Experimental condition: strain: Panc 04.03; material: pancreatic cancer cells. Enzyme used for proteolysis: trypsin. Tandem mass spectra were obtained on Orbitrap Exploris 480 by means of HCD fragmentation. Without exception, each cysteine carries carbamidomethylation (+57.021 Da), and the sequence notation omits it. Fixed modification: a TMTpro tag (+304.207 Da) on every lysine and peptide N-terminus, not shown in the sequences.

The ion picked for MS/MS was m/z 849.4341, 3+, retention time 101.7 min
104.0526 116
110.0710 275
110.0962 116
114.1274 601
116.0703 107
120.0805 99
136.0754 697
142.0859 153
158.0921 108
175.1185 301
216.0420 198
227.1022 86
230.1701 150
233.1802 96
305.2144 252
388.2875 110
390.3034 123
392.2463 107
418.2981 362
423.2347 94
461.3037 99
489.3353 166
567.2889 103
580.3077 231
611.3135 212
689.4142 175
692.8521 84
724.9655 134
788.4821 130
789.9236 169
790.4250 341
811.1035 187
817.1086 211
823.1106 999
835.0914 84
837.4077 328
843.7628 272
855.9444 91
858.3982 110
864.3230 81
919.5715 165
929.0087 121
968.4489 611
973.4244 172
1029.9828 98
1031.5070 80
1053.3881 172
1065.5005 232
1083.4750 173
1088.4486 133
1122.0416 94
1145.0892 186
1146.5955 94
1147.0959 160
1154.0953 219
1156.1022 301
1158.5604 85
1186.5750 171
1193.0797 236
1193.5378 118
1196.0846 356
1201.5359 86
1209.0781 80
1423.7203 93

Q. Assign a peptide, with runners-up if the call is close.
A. LAAEVY[+79.9663]KDMPETSFTR (confidence 99%)

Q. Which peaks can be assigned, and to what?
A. immonium M = 104.0526, immonium F = 120.0805, immonium Y = 136.0754, y1-NH3 = 158.0921, y1 = 175.1185, immonium Y(ph) = 216.0420, whole tag = 305.2144, a1 = 390.3034, b1 = 418.2981, y3 = 423.2347, b2 = 489.3353, y5 = 611.3135, b4 = 689.4142, b5 = 788.4821, b8²⁺ = 789.9236, y7 = 837.4077, precursor-NH3³⁺ = 843.7628, y8 = 968.4489, b6 = 1031.5070, y9 = 1083.4750

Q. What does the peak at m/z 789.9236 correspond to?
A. Peak at m/z 789.9236, assigned b8²⁺: the first 8 residues (LAAEVYKD), charge 2+.

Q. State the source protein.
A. Afadin (AFDN, P55196), residues 198 to 213.

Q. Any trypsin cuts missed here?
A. The count is 1, after K7.

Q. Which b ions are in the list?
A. b1, b2, b4, b5, b6 and b8.